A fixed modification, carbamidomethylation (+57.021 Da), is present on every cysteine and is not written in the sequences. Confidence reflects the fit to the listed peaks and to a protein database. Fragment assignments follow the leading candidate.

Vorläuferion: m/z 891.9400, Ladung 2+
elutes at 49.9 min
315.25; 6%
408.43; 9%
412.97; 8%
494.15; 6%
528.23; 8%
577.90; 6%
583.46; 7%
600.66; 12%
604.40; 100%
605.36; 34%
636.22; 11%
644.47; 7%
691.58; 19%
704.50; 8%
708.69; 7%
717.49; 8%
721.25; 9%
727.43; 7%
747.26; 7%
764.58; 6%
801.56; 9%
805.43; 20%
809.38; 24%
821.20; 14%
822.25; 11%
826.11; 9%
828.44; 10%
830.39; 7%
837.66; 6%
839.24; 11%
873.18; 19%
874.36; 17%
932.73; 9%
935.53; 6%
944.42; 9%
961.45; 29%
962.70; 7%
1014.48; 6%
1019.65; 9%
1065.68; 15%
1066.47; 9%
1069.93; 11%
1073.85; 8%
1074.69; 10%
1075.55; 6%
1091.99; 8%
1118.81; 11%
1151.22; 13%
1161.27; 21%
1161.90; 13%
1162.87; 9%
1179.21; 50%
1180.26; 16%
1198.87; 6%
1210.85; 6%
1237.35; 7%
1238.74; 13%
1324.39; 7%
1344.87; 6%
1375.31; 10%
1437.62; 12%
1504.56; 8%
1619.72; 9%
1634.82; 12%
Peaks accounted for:
| m/z | ion |
|---|---|
| 604.40 | y5 |
| 717.49 | y6 |
| 961.45 | y8 |
| 1237.35 | y10 |
| 1324.39 | y11 |
| 1437.62 | y12 |
| 1179.21 | b10 |
| 944.42 | y8-NH3 |
| 528.23 | b5-H2O |
| 605.36 | y5 M+1 |
| 1180.26 | b10 M+1 |
Sequence: MDVLSYLDEIPVCTK
Posterior probability: 99%
Modified residues: only the fixed ones
Elemental formula: C78H127N17O26S2
Calculated mass: 1781.8580 Da
Explained intensity: 34%
Bonds covered: 6 of 14
From protein: Adenylosuccinate synthetase (purA, A0A136WEX7)
Protein positions: 332-346
Organism: Anaerotignum neopropionicum
Order not fixed by the main ion series: M1-V3, Y6-L7, D8-E9, P11-K15

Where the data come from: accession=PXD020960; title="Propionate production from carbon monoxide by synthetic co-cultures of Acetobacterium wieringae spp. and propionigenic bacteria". Species in the dataset: Acetobacterium wieringae and Anaerotignum neopropionicum DSM 3847. The digestion used trypsin. The instrument in this experiment was LTQ Orbitrap; ions were fragmented by CID. Low-resolution MS/MS; allow 0.5 m/z on fragment masses.